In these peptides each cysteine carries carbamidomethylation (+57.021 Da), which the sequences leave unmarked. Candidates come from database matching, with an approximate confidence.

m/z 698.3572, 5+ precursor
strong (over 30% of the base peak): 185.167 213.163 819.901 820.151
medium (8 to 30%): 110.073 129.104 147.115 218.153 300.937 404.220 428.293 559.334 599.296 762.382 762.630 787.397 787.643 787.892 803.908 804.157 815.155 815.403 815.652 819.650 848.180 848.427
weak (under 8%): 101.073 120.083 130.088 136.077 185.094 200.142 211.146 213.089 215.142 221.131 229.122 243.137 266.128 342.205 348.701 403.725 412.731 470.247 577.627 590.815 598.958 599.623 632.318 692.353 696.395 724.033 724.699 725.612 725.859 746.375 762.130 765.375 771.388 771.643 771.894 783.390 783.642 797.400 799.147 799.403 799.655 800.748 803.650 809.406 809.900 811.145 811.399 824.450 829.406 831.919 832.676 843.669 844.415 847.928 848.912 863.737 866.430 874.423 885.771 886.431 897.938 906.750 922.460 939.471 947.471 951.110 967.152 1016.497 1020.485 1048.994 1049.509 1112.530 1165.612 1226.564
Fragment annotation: 147.12 y1, 218.15 y2, 428.29 y4, 559.33 y5, 696.40 y6, 348.70 y6 2+, 824.45 y7, 412.73 y7 2+, 939.47 y8, 470.25 y8 2+, 590.82 y11 2+, 765.38 y14 2+, 829.41 y15 2+, 897.94 y16 2+, 598.96 y16 3+, 947.47 y17 2+, 724.03 y19 3+, 762.38 y20 3+, 1049.51 y27 3+, 213.16 b2, 342.21 b3, 129.10 y1-H2O, 130.09 y1-NH3, 200.14 y2-H2O, 404.22 y7-NH3 2+, 922.46 y8-NH3, 815.40 b7-H2O, 185.17 a2, 211.15 internal PL, 215.14 internal LE-CO, 229.12 internal ID, 243.14 internal LE, 266.13 internal HQ, 101.07 Q immonium, 110.07 H immonium, 120.08 F immonium, 136.08 Y immonium, 599.30 y16 3+ 13C
Sequences that fit:
  VLETFDQEKIDYIVHQMAM[Oxidation]AGLDQHMPLAK (0.60)
  VLETFDQEKIDYIVHQM[Oxidation]AMAGLDQHMPLAK (0.35)
Source protein: Aldehyde-alcohol dehydrogenase (adhE, A0AAW9JXB7)
Location: 35-64
Precursor neutral mass: 3486.750 Da

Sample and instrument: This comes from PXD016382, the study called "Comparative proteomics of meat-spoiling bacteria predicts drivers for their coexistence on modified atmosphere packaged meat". Experimental condition: material: bacterial cells; medium: meat simulation medium; time: exponential growth phase. Enzymatic digestion was performed using trypsin. The mass spectrometer used was Q Exactive HF-X, with HCD as the fragmentation method.